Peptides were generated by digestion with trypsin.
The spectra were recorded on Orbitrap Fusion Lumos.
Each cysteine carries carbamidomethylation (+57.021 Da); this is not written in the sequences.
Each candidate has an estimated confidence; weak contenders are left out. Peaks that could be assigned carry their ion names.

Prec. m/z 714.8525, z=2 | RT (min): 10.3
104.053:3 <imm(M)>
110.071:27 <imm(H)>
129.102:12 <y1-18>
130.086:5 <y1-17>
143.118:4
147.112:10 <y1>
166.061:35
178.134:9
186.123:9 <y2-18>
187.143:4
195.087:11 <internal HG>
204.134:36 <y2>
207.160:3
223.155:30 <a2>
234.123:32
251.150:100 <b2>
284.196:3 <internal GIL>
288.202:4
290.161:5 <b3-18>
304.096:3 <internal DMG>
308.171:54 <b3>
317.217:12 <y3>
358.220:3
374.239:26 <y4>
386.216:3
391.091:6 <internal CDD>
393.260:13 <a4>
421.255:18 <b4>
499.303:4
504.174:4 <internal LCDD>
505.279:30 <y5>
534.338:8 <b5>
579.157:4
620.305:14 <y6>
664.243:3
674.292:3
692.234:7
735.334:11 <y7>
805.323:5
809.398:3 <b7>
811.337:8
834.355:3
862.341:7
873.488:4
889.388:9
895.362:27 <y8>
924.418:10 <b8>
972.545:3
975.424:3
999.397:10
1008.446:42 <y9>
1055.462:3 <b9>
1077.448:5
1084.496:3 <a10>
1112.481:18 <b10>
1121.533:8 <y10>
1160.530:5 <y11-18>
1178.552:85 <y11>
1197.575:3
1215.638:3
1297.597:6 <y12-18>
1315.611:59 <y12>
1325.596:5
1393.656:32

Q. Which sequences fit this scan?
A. LHGILCDDMGLGK (99%)

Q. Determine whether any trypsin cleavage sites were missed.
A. Count: 0.

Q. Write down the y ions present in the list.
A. y1, y2, y3, y4, y5, y6, y7, y8, y9, y10, y11 and y12.

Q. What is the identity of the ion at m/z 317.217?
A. The ion observed at m/z 317.217 is y3. It represents the last 3 residues (LGK), charge 1+.